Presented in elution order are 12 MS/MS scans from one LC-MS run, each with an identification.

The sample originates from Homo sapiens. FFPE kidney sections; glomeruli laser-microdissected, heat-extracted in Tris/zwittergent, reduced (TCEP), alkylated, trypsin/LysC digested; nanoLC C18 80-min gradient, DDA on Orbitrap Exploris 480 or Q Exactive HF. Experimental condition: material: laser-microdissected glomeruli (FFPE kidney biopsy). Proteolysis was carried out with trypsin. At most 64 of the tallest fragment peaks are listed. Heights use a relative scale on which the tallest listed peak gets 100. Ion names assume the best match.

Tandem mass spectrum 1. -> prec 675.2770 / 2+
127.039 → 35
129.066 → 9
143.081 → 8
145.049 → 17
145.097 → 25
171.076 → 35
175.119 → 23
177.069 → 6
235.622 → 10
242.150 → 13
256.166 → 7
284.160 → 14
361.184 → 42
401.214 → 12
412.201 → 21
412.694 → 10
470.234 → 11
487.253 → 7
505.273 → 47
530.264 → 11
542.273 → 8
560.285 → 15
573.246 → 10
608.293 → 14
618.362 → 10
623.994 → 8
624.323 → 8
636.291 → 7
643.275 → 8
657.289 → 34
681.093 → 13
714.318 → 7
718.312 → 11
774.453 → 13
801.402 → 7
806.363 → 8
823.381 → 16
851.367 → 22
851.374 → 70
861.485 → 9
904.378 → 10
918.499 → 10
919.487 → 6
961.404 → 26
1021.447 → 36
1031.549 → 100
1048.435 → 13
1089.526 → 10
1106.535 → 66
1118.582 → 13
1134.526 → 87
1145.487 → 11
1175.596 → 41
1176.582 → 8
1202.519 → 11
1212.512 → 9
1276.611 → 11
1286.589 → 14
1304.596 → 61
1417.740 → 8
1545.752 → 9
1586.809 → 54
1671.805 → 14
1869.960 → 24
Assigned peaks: 175.12 = y1, 401.21 = y3, 718.31 = y6, 904.38 = y8, 961.40 = y9, 1048.44 = y10, 1145.49 = y11, 573.25 = y11++, 1202.52 = y12, 177.07 = a2, 643.28 = prec-CH4SO++
Proposed peptide: M[Oxidation]GPSGGEGMEPER
Match confidence: fairly confident
Mods: oxidation on M1

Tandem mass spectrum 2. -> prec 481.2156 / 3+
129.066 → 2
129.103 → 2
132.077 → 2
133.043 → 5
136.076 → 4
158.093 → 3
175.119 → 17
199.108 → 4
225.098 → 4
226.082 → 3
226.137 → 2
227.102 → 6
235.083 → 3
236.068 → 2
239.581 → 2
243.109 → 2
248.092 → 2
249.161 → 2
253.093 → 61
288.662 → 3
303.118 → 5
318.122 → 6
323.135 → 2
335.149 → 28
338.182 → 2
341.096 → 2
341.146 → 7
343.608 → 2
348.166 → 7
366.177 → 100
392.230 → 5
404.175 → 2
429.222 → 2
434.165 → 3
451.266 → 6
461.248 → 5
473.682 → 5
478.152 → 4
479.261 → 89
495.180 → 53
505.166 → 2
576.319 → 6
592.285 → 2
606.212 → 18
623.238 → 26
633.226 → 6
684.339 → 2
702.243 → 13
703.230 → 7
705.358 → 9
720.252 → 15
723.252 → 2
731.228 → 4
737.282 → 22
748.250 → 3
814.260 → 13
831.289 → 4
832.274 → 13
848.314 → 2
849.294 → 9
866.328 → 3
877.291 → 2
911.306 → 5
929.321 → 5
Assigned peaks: 175.12 = y1, 335.15 = y2, 495.18 = y3, 248.09 = y3++, 623.24 = y4, 737.28 = y5, 866.33 = y6, 253.09 = b2, 366.18 = b3, 479.26 = b4, 576.32 = b5, 288.66 = b5++, 705.36 = b6, 158.09 = y1-NH3, 318.12 = y2-NH3, 478.15 = y3-NH3, 239.58 = y3-NH3++, 606.21 = y4-NH3, 720.25 = y5-NH3, 848.31 = y6-H2O, 849.29 = y6-NH3, 473.68 = y7-NH3++, 235.08 = b2-H2O, 348.17 = b3-H2O, 461.25 = b4-H2O, 225.10 = a2, 338.18 = a3, 451.27 = a4, 199.11 = internal PE-CO, 227.10 = internal PE, 243.11 = internal NQ, 323.14 = internal PEN-H2O, 341.15 = internal PEN, 133.04 = imm(C(cam))
Proposed peptide: DHILPENQC[Carbamidomethyl]C[Carbamidomethyl]R
Match confidence: confident
Mods: carbamidomethylation on C9 and carbamidomethylation on C10

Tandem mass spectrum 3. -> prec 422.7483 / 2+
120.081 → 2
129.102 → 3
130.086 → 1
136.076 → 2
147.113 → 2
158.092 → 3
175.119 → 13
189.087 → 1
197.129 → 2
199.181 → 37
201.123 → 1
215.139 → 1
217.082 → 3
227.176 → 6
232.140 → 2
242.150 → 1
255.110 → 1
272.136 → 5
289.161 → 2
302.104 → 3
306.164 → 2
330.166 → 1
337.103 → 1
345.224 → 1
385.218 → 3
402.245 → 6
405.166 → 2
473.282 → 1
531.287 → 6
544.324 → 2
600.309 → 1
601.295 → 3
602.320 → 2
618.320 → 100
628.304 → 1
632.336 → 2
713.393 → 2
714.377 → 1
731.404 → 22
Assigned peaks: 175.12 = y1, 289.16 = y2, 402.25 = y3, 531.29 = y4, 618.32 = y5, 731.40 = y6, 227.18 = b2, 158.09 = y1-NH3, 272.14 = y2-NH3, 385.22 = y3-NH3, 600.31 = y5-H2O, 601.30 = y5-NH3, 713.39 = y6-H2O, 714.38 = y6-NH3, 199.18 = a2, 189.09 = internal SE-CO, 201.12 = internal IS, 217.08 = internal SE, 330.17 = internal ISE
Proposed peptide: IISEINR
Match confidence: confident
Mods: none

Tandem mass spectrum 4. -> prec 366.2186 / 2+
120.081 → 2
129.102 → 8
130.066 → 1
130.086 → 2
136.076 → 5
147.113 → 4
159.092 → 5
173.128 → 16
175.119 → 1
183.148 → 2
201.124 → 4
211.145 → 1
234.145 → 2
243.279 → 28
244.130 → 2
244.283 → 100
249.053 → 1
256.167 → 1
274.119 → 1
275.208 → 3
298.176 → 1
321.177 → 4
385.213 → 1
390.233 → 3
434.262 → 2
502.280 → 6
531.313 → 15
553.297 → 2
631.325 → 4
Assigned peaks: 147.11 = y1, 234.15 = y2, 321.18 = y3, 434.26 = y4, 531.31 = y5, 201.12 = b2, 298.18 = b3, 129.10 = y1-H2O, 130.09 = y1-NH3, 173.13 = a2
Proposed peptide: SLPLSSK
Match confidence: confident
Mods: none

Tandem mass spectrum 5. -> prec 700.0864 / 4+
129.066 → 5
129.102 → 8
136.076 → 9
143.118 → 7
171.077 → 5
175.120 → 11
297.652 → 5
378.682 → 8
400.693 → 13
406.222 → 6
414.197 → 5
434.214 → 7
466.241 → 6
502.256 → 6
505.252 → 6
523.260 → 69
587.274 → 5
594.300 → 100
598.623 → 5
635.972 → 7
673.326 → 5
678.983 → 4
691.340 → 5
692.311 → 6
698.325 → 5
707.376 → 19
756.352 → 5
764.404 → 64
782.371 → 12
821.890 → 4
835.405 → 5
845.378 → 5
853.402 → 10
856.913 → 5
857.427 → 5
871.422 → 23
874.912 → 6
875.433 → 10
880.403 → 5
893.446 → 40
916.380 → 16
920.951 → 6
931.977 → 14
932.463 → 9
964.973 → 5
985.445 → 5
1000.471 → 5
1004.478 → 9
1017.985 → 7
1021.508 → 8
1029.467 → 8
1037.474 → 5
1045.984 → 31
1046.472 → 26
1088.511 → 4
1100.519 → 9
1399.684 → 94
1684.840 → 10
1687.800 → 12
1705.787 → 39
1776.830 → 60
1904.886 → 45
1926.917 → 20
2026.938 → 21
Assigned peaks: 175.12 = y1, 466.24 = y3, 523.26 = y4, 594.30 = y5, 297.65 = y5++, 707.38 = y6, 764.40 = y7, 893.45 = y8, 1021.51 = y9, 1926.92 = y17, 129.07 = b2, 434.21 = b5, 505.25 = b6, 400.69 = b9++, 871.42 = b10, 1705.79 = b17, 853.40 = b17++, 1776.83 = b18, 1904.89 = b19, 1045.98 = b21++, 875.43 = y8-H2O, 1004.48 = y9-NH3, 502.26 = y9-H2O++, 782.37 = b9-H2O, 1687.80 = b17-H2O, 880.40 = b18-NH3++, 2026.94 = b21-CH4SO, 1037.47 = b21-NH3++, 406.22 = a5, 136.08 = imm(Y)
Proposed peptide: AGPAHAGHTAPM[Oxidation]RPSYSAQEGLAGYQR
Match confidence: confident
Mods: oxidation on M12

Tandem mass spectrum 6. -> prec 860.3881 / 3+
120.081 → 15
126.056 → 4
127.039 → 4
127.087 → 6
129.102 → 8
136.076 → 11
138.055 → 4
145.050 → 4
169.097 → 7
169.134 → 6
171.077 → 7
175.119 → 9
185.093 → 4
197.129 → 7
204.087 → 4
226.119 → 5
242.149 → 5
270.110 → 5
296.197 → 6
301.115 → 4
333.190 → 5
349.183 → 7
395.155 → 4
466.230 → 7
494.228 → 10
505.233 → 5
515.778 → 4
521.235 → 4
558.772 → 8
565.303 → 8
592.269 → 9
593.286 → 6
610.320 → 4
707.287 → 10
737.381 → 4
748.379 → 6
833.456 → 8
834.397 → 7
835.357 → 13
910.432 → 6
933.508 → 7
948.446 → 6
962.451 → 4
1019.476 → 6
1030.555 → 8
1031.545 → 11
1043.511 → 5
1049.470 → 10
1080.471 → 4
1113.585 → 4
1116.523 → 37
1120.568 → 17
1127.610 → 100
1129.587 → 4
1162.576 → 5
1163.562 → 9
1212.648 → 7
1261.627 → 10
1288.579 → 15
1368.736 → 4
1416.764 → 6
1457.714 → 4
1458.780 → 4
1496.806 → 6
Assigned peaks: 175.12 = y1, 349.18 = y3, 521.24 = y5, 592.27 = y6, 835.36 = y8, 948.45 = y9, 1019.48 = y10, 1116.52 = y11, 558.77 = y11++, 1288.58 = y13, 270.11 = b3-H2O, 301.12 = internal QGD, 120.08 = imm(F)
Proposed peptide: GTEFAESADAALQGDPALQDAGDSSR
Match confidence: fairly confident
Mods: none

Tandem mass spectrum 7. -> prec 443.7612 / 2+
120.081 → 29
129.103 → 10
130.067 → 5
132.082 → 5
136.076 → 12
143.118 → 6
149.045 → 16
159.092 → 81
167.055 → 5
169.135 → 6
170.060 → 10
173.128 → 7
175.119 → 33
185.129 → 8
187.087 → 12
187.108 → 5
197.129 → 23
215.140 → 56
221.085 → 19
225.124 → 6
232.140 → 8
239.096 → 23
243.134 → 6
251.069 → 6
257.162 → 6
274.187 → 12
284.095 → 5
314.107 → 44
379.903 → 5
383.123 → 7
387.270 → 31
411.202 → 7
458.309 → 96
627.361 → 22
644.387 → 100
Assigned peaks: 175.12 = y1, 274.19 = y2, 387.27 = y3, 458.31 = y4, 644.39 = y5, 243.13 = b2, 257.16 = y2-NH3, 627.36 = y5-NH3, 225.12 = b2-H2O, 411.20 = b3-H2O, 215.14 = a2, 185.13 = internal AL, 159.09 = imm(W)
Proposed peptide: ELWALVR
Match confidence: confident
Mods: none

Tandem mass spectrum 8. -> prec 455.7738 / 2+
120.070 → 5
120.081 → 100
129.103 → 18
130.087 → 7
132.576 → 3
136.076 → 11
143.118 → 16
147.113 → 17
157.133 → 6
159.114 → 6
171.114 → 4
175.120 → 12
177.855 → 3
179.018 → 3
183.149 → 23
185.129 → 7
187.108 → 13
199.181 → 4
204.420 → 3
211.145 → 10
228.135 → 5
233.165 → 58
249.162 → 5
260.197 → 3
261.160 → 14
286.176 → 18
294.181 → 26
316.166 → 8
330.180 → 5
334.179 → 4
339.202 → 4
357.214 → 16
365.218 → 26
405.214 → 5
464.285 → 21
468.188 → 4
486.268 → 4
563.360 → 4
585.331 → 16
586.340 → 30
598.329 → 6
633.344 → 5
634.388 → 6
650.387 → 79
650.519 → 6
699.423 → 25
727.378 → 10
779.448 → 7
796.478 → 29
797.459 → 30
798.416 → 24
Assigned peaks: 147.11 = y1, 294.18 = y2, 365.22 = y3, 464.29 = y4, 563.36 = y5, 650.39 = y6, 797.46 = y7, 261.16 = b2, 129.10 = y1-H2O, 130.09 = y1-NH3, 779.45 = y7-H2O, 330.18 = b3-H2O, 233.17 = a2, 143.12 = internal VA-CO, 159.11 = internal SV-CO, 171.11 = internal VA, 187.11 = internal SV, 286.18 = internal SVV, 316.17 = internal FSV-H2O, 334.18 = internal FSV, 357.21 = internal SVVA, 120.08 = imm(F)
Proposed peptide: LFSVVAFK
Match confidence: confident
Mods: none

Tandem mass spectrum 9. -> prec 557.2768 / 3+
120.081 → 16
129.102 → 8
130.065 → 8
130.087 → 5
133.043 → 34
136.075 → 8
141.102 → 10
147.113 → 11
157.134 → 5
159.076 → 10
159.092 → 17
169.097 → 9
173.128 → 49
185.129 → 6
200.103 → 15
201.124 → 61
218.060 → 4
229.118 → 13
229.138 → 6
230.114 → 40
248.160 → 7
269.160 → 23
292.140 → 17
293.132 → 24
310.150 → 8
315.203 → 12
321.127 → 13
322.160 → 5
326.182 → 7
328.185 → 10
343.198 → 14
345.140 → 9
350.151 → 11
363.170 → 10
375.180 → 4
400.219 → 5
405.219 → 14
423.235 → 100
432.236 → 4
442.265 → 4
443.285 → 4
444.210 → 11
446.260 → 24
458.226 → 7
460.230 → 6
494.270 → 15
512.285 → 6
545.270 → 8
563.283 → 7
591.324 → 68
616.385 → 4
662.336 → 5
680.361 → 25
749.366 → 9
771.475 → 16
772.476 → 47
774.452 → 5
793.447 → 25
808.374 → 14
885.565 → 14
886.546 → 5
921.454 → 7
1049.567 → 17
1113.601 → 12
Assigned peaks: 269.16 = y2, 326.18 = y3, 423.24 = y4, 494.27 = y5, 591.32 = y6, 808.37 = y8, 921.45 = y9, 201.12 = b2, 400.22 = b4, 563.28 = b5, 749.37 = b6, 545.27 = b5-H2O, 173.13 = a2, 292.14 = internal PGH, 460.23 = internal PAPGH, 133.04 = imm(C(cam)), 136.08 = imm(Y), 159.09 = imm(W)
Proposed peptide: SIAQYWLGC[Carbamidomethyl]PAPGHL
Match confidence: confident
Mods: carbamidomethylation on C9

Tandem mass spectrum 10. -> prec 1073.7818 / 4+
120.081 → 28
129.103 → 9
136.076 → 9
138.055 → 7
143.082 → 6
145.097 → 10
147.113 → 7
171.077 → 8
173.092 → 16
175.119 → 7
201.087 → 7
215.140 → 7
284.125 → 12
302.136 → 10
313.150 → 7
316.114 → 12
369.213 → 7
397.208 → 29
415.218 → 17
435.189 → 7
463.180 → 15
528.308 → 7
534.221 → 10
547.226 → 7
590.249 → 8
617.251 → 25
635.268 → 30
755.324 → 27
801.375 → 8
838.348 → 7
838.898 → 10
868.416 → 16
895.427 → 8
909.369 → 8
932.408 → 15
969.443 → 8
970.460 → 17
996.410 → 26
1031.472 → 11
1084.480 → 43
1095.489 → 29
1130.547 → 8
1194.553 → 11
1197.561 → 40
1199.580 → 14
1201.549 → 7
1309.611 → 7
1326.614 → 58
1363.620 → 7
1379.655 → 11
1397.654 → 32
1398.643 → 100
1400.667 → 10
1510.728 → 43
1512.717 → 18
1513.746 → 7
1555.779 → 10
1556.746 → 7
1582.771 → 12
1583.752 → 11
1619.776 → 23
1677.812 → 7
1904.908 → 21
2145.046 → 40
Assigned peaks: 175.12 = y1, 838.35 = y7, 909.37 = y8, 996.41 = y9, 1095.49 = y10, 1194.55 = y11, 1619.78 = y15, 201.09 = b2, 302.14 = b3, 415.22 = b4, 528.31 = b5, 932.41 = y9-CH4SO, 1130.55 = y11-CH4SO, 1555.78 = y15-CH4SO, 801.38 = y15-H2O++, 284.13 = b3-H2O, 397.21 = b4-H2O, 173.09 = a2, 313.15 = internal PNT, 120.08 = imm(F)
Proposed peptide: EATLIPSSRPPASDFM[Oxidation]SSSLLIDIQPNTLVVSADQEM[Oxidation]SGR
Match confidence: fairly confident
Mods: oxidation on M16 and oxidation on M37
Probably co-isolated: TAFDEAIAELDTLNEDSYK, 2+, precursor 1073.00. Ions: 147.11 = y1, 435.19 = b4, 635.27 = b6, 755.32 = y6, 1084.48 = y9, 1197.56 = y10, 1326.61 = y11, 1397.65 = y12, 1510.73 = y13

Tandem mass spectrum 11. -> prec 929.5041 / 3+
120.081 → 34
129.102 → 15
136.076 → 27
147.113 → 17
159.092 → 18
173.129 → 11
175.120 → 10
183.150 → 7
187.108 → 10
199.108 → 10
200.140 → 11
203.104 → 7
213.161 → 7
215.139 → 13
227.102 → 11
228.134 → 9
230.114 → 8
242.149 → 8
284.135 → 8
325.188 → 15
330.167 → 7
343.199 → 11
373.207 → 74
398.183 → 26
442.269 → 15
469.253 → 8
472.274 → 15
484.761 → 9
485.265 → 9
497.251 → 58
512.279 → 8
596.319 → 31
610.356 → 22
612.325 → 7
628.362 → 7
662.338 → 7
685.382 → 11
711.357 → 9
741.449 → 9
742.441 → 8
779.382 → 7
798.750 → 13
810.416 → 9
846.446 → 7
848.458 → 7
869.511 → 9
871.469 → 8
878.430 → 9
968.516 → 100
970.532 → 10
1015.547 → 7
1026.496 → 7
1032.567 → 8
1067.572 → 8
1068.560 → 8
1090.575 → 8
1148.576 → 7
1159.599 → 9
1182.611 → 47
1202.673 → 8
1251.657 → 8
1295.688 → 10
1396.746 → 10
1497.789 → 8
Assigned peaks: 147.11 = y1, 373.21 = y3, 187.11 = y3++, 472.27 = y4, 685.38 = y6, 871.47 = y7, 968.52 = y8, 484.76 = y8++, 1067.57 = y9, 1182.61 = y10, 1295.69 = y11, 1396.75 = y12, 1497.79 = y13, 215.14 = b2, 343.20 = b3, 442.27 = b4, 628.36 = b6, 741.45 = b7, 869.51 = b8, 1032.57 = b9, 129.10 = y1-H2O, 325.19 = b3-H2O, 512.28 = b5-NH3, 610.36 = b6-H2O, 1015.55 = b9-NH3, 1159.60 = b11-NH3, 199.11 = internal PE-CO, 200.14 = internal QV-CO, 213.16 = internal VL, 227.10 = internal PE, 228.13 = internal QV, 230.11 = internal TQ, 242.15 = internal LQ, 330.17 = internal TID, 398.18 = internal PWN, 497.25 = internal VPWN, 596.32 = internal PWNVV, 136.08 = imm(Y), 159.09 = imm(W), 485.27 = y8++ isotope
Proposed peptide: LTQVSVLQYGSITTIDVPWNVVPEK
Match confidence: confident
Mods: none

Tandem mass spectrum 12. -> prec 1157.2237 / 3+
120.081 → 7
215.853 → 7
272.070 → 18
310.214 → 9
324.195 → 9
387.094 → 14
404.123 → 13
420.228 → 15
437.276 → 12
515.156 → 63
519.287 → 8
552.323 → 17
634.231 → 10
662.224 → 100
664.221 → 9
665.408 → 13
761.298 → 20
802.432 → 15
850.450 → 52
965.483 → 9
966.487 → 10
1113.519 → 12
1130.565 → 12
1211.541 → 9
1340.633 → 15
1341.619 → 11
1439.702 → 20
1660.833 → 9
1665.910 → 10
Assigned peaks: 420.23 = y3, 519.29 = y4, 850.45 = y7, 965.48 = y8, 1340.63 = y11, 1439.70 = y12, 272.07 = b2, 387.09 = b3, 515.16 = b4, 662.22 = b5, 761.30 = b6, 634.23 = a5, 310.21 = internal PVL, 404.12 = internal C[Carbamidomethyl]DQ, 120.08 = imm(F), 966.49 = y8 isotope
Proposed peptide: [Gln->pyro-Glu]-QC[Carbamidomethyl]DQFVAEYEPVLIEILVEVM[Oxidation]DPSFVC[Carbamidomethyl]LK
Match confidence: fairly confident
Mods: cyclisation to pyroglutamate on the N-terminus, carbamidomethylation on C2, oxidation on M21 and carbamidomethylation on C27